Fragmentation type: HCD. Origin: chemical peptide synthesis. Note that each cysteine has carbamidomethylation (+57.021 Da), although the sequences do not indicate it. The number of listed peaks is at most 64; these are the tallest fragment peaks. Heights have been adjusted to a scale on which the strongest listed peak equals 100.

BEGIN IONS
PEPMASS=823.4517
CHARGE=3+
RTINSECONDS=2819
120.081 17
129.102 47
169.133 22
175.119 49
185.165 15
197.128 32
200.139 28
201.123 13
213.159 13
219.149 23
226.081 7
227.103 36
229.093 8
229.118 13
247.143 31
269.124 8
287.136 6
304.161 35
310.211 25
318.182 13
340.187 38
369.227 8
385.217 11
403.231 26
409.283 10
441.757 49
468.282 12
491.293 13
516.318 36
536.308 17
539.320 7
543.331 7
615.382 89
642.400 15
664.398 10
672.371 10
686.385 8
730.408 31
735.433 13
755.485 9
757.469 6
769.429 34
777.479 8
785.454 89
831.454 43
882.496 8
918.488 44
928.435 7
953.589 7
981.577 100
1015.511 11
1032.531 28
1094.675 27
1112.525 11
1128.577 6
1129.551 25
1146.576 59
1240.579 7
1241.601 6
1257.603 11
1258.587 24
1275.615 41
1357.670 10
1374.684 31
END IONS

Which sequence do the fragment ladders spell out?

Neutral mass 2467.333 Da (precursor m/z 823.4517, 3+).

For the y series, read from the C-terminus and start from water plus a proton (19.018):
y1 175.119: +156.101 = R
y2 304.161: +129.042 = E
y3 403.231: +99.070 = V
y4 516.318: +113.087 = L/I
y5 615.382: +99.064 = V
y6 730.408: +115.026 = D
y7 831.454: +101.046 = T
y8 918.488: +87.034 = S
y9 1032.531: +114.043 = N
y10 1146.576: +114.045 = N
y11 1275.615: +129.039 = E
y12 1374.684: +99.069 = V
Going from the last y ion to the whole peptide (MH+): 1093.66 = a gap, not read here

The b-ion series, read from the N-terminus, with a start of 1.007 (one proton):
b2 247.143: +246.136 = a mass that would fit F + V
b3 318.182: +71.039 = A
b5 543.331: +225.149 = a mass that would fit K + P
b6 672.371: +129.040 = E
b7 785.454: +113.083 = L/I
b9 981.577: +196.123 = a mass that would fit P + V

Given the precursor mass, the b ion at 981.577 and the y ion at 1374.684 break bonds that are 113.09 apart: L/I

Putting the steps together: <246.136>A<225.149>EL<196.123>LVENNSTDVLVER. This is not a full sequence. L stands for leucine or isoleucine, which have the same mass.

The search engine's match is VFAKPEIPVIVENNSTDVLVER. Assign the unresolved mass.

- VF: calculated 246.137, observed 246.136
- KP: calculated 225.148, observed 225.149
- PV: calculated 196.121, observed 196.123
Its calculated mass is 2467.332 Da, and the precursor gives 2467.333.

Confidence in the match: very strong, 99%
Explained peaks:
120.081  imm(F)
169.133  internal-PV-CO
175.119  y1
185.165  internal-VI-CO
197.128  internal-PV
200.139  internal-AK
201.123  internal-VE-CO
213.159  internal-VI
219.149  a2
227.103  internal-PE
229.093  internal-NN
229.118  internal-VE
247.143  b2
287.136  y2-NH3
304.161  y2
310.211  internal-IPV
318.182  b3
340.187  internal-PEI
385.217  y3-H2O
403.231  y3
409.283  internal-PVIV
441.757  b8++
468.282  internal-KPEI
491.293  b9++
516.318  y4
536.308  internal-PEIPV
539.320  b10-NH3++
543.331  b5
615.382  y5
672.371  b6
730.408  y6
785.454  b7
831.454  y7
918.488  y8
981.577  b9
1015.511  y9-NH3
1032.531  y9
1128.577  y10-H2O
1129.551  y10-NH3
1146.576  y10
1257.603  y11-H2O
1258.587  y11-NH3
1275.615  y11
1357.670  y12-NH3
1374.684  y12